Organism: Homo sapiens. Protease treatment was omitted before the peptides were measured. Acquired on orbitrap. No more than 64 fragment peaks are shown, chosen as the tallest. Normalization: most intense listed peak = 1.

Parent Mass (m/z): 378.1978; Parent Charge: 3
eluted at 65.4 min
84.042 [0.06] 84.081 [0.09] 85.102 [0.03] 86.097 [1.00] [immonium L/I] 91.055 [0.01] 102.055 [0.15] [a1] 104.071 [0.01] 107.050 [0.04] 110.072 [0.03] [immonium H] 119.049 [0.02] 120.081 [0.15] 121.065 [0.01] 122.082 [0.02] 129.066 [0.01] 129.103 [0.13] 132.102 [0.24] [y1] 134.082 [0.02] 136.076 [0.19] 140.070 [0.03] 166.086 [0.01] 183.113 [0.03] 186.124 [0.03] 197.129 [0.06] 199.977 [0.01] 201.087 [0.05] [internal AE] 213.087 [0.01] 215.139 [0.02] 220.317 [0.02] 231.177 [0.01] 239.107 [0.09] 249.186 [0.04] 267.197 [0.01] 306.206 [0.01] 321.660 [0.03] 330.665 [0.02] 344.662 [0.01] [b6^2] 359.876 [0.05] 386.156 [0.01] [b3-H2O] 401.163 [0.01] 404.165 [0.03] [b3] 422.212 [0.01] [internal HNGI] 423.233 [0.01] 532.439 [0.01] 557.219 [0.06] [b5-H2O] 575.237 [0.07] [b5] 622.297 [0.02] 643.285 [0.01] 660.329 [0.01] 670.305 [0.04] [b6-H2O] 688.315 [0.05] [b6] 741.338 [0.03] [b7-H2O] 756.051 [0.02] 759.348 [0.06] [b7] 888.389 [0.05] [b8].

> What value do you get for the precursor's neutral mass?
Neutral mass = 3 × (m/z − 1.00728) = 1131.572 Da.

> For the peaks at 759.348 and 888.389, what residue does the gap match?
It works out to 129.041, which fits glutamate (E) (residue mass 129.043).

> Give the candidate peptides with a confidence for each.
- EHHNGIAELL (0.99)